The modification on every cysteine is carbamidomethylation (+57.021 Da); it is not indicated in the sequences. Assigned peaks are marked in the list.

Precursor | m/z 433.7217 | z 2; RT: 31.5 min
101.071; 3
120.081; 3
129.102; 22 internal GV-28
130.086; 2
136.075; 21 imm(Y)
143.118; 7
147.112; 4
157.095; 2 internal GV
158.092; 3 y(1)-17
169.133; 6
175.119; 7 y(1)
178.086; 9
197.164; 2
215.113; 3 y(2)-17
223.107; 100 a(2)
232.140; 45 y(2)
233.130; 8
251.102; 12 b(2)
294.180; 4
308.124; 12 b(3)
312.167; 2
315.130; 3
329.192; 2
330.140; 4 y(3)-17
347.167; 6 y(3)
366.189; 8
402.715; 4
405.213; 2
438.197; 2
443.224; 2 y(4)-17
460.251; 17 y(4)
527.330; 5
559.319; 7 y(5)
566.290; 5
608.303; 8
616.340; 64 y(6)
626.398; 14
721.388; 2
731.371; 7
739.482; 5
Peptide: SYGVIDGR
Chance of being right: 0.99
Alternative assignments: none close
Mods: none
Mass error: -0.6 ppm
Share of listed intensity explained: 74%
Cleavages seen: 6 of 7
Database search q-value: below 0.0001
From protein: UTP--glucose-1-phosphate uridylyltransferase (galU, Q1LK18)
Position in protein: 173-180
Taxon: Cupriavidus metallidurans
Likely interfering peptide: KIVVVPGR [z=2] - 329.192 y(3); 527.330 y(5); 626.398 y(6); 739.482 y(7)

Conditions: Sample from Cupriavidus metallidurans CH34. Cleaved with trypsin. MS instrument: Orbitrap Exploris 480 | fragmentation: HCD.